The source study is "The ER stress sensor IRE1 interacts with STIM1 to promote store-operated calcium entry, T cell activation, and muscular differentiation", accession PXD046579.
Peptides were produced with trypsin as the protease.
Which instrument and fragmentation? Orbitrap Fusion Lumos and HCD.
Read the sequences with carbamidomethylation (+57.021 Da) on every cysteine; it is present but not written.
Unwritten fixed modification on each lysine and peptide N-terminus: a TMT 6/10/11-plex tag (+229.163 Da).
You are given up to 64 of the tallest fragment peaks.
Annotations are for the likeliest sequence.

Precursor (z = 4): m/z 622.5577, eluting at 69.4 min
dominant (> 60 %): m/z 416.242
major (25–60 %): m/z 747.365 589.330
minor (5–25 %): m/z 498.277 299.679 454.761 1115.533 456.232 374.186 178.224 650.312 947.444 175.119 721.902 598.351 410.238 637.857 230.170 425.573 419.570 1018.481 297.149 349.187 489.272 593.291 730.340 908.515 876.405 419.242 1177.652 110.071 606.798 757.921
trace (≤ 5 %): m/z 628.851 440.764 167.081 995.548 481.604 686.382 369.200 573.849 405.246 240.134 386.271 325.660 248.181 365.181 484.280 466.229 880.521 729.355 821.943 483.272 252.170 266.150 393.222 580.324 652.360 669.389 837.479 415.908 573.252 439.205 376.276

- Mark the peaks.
  - y1 +R, 175.119
- y3 +GH, 369.200
- y4 +S, 456.232
- y5 +H, 593.291
- y5++, 297.149
- y6 +G, 650.312
- y6++, 325.660
- y7 +P, 747.365
- y7++, 374.186
- y8 +E, 876.405
- y9 +A, 947.444
- y10 +A, 1018.481
- y11 +P, 1115.533
- y12++ +P, 606.798
- b1 +R, 386.271
- b3 +PD, 598.351
- b3++, 299.679
- b4 +A, 669.389
- b6 +PA, 837.479
- b6++, 419.242
- b7 +A, 908.515
- b7++, 454.761
- b8 +S, 995.548
- b8++, 498.277
- y4-NH3, 439.205
- y7-H2O, 729.355
- y7-NH3, 730.340
- y7-H2O++, 365.181
- b4-NH3, 652.360
- b6-H2O++, 410.238
- b8-H2O++, 489.272
- b10-H3PO4, 1177.652
- b10-H3PO4++, 589.330
- b11-H3PO4++, 637.857
- b12-H3PO4++, 686.382
- b13-H3PO4++, 721.902
- b15-H3PO4++, 821.943
- a7, 880.521
- int APA, 240.134
- int PPA, 266.150
- int PPAAE, 466.229
- int PGHSGH, 573.252
- imm. H, 110.071
- cleaved tag, 230.170

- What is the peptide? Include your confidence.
  RPDAPAASLS[+79.9663]PPAAEPGHSGHR
How sure: 0.98